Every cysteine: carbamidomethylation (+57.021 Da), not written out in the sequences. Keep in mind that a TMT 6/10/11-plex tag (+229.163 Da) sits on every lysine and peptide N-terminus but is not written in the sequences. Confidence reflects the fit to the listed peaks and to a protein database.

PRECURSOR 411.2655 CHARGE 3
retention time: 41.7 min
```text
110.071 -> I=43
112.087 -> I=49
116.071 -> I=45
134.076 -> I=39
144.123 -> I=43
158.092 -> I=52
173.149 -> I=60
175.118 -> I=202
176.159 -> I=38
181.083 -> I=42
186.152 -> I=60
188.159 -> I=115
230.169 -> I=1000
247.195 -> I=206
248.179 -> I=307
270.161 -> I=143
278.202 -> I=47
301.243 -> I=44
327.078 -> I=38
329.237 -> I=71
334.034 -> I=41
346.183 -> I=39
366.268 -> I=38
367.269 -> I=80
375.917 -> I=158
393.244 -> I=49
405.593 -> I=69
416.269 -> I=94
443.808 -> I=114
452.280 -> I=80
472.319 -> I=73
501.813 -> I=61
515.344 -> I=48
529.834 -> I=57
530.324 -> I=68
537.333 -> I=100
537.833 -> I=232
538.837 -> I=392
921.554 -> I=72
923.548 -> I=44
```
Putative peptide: VSLKGNR [0.95]
Mods: only the fixed ones | Chemical formula: C48[13C]8H100N14[15N]2O14 | Calculated mass: 1230.7814 Da | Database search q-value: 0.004 | Protein: Bcl-2-associated transcription factor 1 (Bclaf1, Q8K019)
Fragment assignments:
- 230.169: intact tag
- 175.118: y1
- 443.808: b4 2+
- 416.269: b2
- 452.280: y6 2+
- 472.319: b5 2+
- 329.237: b1
- 405.593: prec-NH3 3+
- 158.092: y1-NH3
- 112.087: imm. R-NH3
- 301.243: a1
- 346.183: y3

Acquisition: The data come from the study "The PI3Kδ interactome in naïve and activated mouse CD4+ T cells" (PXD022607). Origin (species): Mus musculus. Recorded for this sample: material: CD4+ T cell blasts; extract: streptavidin affinity purification; mixed: p110δ-AviTag vs control pull-down, unstimulated vs TCR-stimulated. The digest was prepared with trypsin. Spectra were recorded on Q Exactive Plus using HCD fragmentation.